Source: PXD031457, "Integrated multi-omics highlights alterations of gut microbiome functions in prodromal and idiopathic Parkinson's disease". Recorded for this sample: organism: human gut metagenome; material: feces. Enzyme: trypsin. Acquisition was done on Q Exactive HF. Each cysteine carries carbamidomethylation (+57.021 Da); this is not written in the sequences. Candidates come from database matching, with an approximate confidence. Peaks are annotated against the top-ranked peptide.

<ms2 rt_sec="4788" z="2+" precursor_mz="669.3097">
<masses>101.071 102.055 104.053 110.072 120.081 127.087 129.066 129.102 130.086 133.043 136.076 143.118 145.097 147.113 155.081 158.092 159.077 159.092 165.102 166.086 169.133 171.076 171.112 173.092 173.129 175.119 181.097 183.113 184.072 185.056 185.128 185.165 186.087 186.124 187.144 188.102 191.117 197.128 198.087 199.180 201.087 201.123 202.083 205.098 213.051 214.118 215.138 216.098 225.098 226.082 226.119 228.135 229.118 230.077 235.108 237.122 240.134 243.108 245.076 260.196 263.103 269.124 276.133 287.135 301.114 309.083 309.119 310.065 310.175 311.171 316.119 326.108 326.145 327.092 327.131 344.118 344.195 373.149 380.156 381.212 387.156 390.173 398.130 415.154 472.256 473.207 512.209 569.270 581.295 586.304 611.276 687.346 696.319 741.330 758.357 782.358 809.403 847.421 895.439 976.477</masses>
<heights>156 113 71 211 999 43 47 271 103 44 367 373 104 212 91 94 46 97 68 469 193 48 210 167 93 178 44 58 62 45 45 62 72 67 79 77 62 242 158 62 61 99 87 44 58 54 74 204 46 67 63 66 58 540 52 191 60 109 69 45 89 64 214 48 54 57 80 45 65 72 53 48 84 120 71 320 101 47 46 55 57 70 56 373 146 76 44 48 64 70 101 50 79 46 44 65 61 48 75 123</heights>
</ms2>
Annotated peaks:
y1: 166.086
y2: 237.122
b2: 230.077
b3: 344.118
b4: 415.154
b5: 512.209
b6: 611.276
y9-18: 976.477
b2-17: 213.051
b3-18: 326.108
b3-17: 327.092
b4-17: 398.130
b7-17: 741.330
a2: 202.083
a3: 316.119
int(NTA-18): 269.124
int(NTA): 287.135
int(DNA): 301.114
int(PVF): 344.195
int(PVFQ): 472.256
int(PVFQNT): 687.346
imm(Q): 101.071
imm(F): 120.081
Best match: NDNAPVFQNTAF - 0.99
Elemental formula: C59H84N16O20; Calculated mass: 1336.6048 Da; Precursor mass error: +0.1 ppm; Intensity explained: 37%; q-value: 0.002; Specificity: one end was not made by the enzyme